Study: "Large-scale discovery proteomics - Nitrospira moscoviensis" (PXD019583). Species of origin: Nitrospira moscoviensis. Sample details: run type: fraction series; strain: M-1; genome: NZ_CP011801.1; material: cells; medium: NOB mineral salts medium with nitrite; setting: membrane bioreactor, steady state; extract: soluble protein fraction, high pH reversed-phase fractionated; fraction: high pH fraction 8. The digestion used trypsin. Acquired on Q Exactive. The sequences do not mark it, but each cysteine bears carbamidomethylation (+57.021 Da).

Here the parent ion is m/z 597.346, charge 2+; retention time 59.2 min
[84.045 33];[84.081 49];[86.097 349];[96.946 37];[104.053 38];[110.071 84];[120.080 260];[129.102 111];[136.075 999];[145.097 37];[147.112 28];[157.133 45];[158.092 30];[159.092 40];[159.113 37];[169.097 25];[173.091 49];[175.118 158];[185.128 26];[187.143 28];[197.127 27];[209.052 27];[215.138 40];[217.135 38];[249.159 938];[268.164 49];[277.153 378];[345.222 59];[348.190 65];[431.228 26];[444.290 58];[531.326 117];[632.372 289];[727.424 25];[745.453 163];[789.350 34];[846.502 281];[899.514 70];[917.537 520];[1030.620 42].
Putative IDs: {"YLATLTSVGIR": "99%"}
PTMs: none; Formula: C54H92N14O16; Intensity explained: 83%; Bond coverage: 9 of 10; Source protein: Putative Sugar nucleotidyltransferase (NITMOv2_0604, A0A0K2G7Y4); Taxon: Nitrospira moscoviensis; Residues whose order the peaks leave open: G9-I10
Annotated peaks: 175.118 (y1), 345.222 (y3), 444.290 (y4), 531.326 (y5), 632.372 (y6), 745.453 (y7), 846.502 (y8), 917.537 (y9), 1030.620 (y10), 277.153 (b2), 348.190 (b3), 158.092 (y1-NH3), 431.228 (b4-H2O), 249.159 (a2), 145.097 (internal AT-CO), 157.133 (internal LA-CO), 173.091 (internal AT), 185.128 (internal LA), 187.143 (internal TL-CO), 197.127 (internal TL-H2O), 215.138 (internal TL), 86.097 (L/I immonium), 136.075 (Y immonium)